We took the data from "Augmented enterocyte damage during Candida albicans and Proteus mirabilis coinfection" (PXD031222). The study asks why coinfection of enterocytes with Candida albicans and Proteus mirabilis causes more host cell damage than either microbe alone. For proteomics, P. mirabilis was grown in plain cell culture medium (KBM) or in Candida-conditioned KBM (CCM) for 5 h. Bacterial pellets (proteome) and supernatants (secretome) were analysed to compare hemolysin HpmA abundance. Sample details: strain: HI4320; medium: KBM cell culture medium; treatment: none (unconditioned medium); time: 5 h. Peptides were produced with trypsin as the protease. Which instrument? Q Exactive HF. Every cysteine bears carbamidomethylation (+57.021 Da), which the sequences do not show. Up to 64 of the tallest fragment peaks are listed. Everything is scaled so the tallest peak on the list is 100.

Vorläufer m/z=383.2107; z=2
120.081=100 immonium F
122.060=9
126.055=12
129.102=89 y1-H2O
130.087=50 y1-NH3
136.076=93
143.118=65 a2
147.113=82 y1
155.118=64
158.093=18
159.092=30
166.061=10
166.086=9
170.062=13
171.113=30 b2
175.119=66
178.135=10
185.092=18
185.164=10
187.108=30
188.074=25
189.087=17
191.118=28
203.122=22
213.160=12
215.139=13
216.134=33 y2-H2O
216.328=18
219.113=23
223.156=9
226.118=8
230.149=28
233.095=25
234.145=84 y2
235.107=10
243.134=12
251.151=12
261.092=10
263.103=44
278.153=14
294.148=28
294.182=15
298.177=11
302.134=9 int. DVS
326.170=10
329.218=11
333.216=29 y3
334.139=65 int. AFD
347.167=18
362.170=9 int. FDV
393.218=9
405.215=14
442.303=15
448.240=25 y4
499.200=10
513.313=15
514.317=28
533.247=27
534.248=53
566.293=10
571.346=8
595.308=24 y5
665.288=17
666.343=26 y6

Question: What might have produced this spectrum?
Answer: VAFDVSK (99%)